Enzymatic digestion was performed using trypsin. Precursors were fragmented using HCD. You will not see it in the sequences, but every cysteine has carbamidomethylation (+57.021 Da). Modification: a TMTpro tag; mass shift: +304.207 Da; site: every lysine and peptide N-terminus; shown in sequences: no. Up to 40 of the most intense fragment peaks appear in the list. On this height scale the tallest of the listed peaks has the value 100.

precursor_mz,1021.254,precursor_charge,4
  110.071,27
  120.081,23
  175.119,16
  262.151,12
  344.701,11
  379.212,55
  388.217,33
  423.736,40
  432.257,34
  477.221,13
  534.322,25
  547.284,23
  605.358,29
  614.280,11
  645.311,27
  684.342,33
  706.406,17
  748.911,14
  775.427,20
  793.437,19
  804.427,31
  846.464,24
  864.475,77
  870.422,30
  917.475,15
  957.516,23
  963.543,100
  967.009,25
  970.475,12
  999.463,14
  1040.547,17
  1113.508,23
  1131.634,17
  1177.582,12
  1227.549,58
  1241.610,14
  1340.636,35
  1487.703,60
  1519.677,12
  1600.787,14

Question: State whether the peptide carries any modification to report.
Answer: The answer is no.

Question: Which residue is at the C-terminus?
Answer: Arginine [R].

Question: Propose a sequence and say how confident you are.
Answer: SAAATSAVPAPNHQPEVFCNQIFINNEWHDAVSR
Reliability: 99%

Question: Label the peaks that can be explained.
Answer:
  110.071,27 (H immonium)
  120.081,23 (F immonium)
  175.119,16 (y1)
  262.151,12 (y2)
  344.701,11 (?)
  379.212,55 (?)
  388.217,33 (?)
  423.736,40 (?)
  432.257,34 (y4)
  477.221,13 (int PNHQ)
  534.322,25 (b3)
  547.284,23 (y5)
  605.358,29 (b4)
  614.280,11 (y10++)
  645.311,27 (int PAPNHQ)
  684.342,33 (y6)
  706.406,17 (b5)
  748.911,14 (?)
  775.427,20 (b6-H2O)
  793.437,19 (b6)
  804.427,31 (b14++)
  846.464,24 (b7-H2O)
  864.475,77 (b7)
  870.422,30 (y7)
  917.475,15 (b16++)
  957.516,23 (?)
  963.543,100 (b8)
  967.009,25 (b17++)
  970.475,12 (?)
  999.463,14 (y8)
  1040.547,17 (b18++)
  1113.508,23 (y9)
  1131.634,17 (b10)
  1177.582,12 (b20++)
  1227.549,58 (y10)
  1241.610,14 (b21++)
  1340.636,35 (y11)
  1487.703,60 (y12)
  1519.677,12 (?)
  1600.787,14 (y13)

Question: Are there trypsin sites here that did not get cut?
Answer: No, none.

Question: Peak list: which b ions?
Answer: b3, b4, b5, b6, b7, b8, b10, b14, b16, b17, b18, b20 and b21.

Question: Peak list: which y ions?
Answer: y1, y2, y4, y5, y6, y7, y8, y9, y10, y11, y12 and y13.

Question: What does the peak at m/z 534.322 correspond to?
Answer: Peak at m/z 534.322, assigned b3: the first 3 residues (SAA), charge 1+.